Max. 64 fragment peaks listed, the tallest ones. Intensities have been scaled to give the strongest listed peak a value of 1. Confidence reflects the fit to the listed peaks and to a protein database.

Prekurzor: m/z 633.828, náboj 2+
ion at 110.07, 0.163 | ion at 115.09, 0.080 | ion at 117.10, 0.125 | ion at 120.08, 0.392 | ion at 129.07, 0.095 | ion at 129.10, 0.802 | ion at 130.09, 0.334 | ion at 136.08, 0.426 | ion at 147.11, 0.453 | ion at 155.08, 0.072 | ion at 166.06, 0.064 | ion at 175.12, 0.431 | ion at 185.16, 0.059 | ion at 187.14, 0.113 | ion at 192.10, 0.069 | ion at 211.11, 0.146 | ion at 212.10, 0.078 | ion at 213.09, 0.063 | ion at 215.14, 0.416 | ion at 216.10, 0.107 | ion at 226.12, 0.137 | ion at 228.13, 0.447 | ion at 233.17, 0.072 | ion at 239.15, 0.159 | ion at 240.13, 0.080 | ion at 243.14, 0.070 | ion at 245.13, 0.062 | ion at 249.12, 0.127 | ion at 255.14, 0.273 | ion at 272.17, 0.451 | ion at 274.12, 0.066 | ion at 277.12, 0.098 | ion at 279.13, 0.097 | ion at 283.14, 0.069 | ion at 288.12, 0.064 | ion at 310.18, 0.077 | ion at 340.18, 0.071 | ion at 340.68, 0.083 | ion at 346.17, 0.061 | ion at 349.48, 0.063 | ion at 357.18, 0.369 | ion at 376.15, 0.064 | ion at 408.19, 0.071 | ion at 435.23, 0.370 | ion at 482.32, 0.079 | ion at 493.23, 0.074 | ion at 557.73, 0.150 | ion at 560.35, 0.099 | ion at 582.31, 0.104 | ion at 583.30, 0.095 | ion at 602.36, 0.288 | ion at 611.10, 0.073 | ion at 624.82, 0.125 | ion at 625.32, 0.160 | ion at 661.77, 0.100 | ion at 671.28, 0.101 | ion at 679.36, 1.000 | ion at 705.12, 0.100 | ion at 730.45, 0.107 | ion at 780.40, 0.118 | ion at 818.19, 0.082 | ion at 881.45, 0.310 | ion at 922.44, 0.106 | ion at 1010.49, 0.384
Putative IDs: {"QKETTPFYPR": 0.99}
PTMs: none
Formula: C58H87N15O17
Calculated monoisotopic mass: 1265.6404 Da
Matched intensity: 43%
Bonds covered: 8 of 9
Protein match: GDP-mannose 4,6 dehydratase (GMDS, O60547)
Position in protein: 167-176
Neutral mass: 1265.641 Da
Order taken from the database: Q1-K2
Assigned peaks: 175.12 [y1]; 272.17 [y2]; 435.23 [y3]; 582.31 [y4]; 679.36 [y5]; 340.18 [y5++]; 780.40 [y6]; 881.45 [y7]; 1010.49 [y8]; 255.14 [y2-NH3]; 239.15 [b2-H2O]; 240.13 [b2-NH3]; 624.82 [prec-H2O++]; 625.32 [prec-NH3++]; 245.13 [PF internal]; 346.17 [TPF internal]; 408.19 [PFY internal]; 120.08 [imm(F)]; 136.08 [imm(Y)]

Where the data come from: Taxon: Homo sapiens. The fragmentation method was HCD.